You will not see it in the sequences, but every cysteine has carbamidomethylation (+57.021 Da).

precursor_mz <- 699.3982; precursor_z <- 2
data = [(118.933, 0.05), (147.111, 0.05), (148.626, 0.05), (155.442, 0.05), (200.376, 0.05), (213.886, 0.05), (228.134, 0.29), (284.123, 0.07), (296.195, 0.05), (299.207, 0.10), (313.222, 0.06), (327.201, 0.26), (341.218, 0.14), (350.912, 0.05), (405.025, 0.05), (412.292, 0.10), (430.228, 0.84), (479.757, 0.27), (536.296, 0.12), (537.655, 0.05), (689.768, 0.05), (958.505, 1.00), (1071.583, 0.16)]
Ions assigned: y9 958.505 | y9²⁺ 479.757 | y10 1071.583 | y10²⁺ 536.296 | b3 228.134 | b4 327.201 | a4 299.207
Sequences that fit:
- GAVVLPNGTGKTQR | 0.60
Neutral mass: 1396.782 Da

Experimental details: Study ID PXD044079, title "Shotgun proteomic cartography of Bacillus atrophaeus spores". The sample was sourced from Bacillus atrophaeus ATCC 9372. Sample details: strain: ATCC 9372; material: spores; extract: SDS-PAGE single band, trypsin digest. Proteins were cut into peptides with trypsin. Source instrument: Q Exactive HF.